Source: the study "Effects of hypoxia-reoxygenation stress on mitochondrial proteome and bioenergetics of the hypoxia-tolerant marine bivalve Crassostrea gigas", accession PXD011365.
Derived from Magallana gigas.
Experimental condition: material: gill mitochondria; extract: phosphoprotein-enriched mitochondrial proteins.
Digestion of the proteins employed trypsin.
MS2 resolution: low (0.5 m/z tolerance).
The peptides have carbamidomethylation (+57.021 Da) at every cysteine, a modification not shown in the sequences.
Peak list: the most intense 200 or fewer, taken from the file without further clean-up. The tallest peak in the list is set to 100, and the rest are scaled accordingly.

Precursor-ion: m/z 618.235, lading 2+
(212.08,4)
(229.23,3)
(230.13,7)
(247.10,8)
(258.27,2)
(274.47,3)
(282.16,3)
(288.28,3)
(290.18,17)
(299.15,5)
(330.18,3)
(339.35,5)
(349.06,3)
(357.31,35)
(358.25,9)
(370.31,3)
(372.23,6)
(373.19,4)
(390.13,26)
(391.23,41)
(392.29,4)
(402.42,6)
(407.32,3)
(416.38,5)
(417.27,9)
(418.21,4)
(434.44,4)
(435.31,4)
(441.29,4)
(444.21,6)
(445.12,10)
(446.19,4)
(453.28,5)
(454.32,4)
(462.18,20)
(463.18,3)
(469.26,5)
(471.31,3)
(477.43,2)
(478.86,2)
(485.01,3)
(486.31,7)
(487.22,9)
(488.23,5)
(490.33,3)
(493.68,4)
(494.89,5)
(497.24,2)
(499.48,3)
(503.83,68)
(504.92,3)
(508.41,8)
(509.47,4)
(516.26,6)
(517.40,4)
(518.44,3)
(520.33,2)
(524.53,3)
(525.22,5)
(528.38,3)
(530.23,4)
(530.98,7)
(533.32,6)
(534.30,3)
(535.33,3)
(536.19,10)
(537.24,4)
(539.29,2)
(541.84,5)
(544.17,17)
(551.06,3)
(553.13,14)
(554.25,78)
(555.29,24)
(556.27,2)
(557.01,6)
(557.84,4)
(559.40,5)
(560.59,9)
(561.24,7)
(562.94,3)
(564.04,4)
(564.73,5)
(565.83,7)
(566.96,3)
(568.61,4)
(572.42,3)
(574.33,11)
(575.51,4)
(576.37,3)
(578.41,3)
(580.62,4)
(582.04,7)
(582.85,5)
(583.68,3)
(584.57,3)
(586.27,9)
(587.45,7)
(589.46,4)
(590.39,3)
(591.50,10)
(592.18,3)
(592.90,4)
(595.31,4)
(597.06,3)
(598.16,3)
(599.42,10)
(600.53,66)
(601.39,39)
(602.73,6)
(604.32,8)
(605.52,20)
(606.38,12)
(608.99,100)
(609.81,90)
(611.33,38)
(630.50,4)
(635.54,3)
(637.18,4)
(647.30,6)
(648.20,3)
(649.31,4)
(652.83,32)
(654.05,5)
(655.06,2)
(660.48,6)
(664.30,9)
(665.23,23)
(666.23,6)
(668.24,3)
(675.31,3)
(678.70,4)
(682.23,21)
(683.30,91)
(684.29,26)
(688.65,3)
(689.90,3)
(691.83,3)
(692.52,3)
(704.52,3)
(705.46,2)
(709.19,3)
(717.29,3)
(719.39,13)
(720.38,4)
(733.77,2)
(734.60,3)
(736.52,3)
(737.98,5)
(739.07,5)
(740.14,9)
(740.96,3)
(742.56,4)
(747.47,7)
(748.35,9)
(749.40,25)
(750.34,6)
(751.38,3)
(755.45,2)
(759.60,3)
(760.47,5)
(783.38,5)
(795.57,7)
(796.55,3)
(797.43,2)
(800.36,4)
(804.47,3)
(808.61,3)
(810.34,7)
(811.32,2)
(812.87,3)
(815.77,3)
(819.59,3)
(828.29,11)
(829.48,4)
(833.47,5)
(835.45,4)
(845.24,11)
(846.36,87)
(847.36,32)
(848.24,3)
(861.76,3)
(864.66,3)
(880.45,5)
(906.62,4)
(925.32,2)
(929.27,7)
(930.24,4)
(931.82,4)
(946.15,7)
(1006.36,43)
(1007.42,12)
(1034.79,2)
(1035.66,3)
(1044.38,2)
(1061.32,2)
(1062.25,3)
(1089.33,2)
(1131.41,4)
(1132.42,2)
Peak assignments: 212.08 = b2-H2O, 230.13 = b2, 290.18 = y2, 390.13 = b3, 391.23 = y3, 392.29 = y3 isotope, 503.83 = y7++, 536.19 = b4-NH3, 553.13 = b4, 554.25 = y4, 555.29 = y4 isotope, 608.99 = p-H2O++, 664.30 = b5-H2O, 665.23 = b5-NH3, 682.23 = b5, 683.30 = y5, 684.29 = y5 isotope, 828.29 = b6-NH3, 829.48 = b6-NH3 isotope, 845.24 = b6, 846.36 = y6, 847.36 = y6 isotope, 929.27 = b7-NH3, 930.24 = b7-NH3 isotope, 1006.36 = y7, 1007.42 = y7 isotope, 1061.32 = b8
Potential peptides:
1) DNCYEYTDR: 99%
Molecular formula: C50H70N14O21S
Bonds covered: 7 of 8
Order not shown by the fragments: D1-N2